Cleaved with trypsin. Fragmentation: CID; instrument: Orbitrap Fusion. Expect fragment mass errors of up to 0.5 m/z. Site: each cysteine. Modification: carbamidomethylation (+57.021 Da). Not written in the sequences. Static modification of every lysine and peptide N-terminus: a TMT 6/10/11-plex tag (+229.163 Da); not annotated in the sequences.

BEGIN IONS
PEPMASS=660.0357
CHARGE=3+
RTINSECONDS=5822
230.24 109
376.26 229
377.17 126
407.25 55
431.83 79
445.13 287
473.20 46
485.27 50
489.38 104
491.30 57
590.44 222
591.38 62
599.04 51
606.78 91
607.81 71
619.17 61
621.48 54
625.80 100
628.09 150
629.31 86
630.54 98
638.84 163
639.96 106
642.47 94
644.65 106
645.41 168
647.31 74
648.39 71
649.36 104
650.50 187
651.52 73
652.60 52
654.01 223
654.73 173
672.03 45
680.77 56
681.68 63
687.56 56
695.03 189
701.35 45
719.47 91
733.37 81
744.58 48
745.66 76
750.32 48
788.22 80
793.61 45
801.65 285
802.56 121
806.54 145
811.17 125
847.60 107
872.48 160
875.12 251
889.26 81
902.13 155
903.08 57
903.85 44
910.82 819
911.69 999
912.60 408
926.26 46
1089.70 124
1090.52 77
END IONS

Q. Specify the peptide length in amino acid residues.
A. Its length is 12 residues.

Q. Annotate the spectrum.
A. y1 (376.26) | y2 (489.38) | y3 (590.44) | y4 (719.47) | y5 (806.54) | y7 (1089.70) | y10++ (744.58) | y11++ (801.65) | b2 (491.30) | b4 (733.37) | b8++ (630.54) | b9++ (695.03) | b2-H2O (473.20) | b5-NH3 (872.48) | b8-H2O++ (621.48) | prec-H2O+++ (654.01) | y7 isotope (1090.52)

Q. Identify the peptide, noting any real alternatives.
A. FNQNRPWSETIK
Probability: 0.99

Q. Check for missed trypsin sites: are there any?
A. Zero.

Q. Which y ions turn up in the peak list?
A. y1, y2, y3, y4, y5, y7, y10 and y11.

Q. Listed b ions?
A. b2, b4, b8 and b9.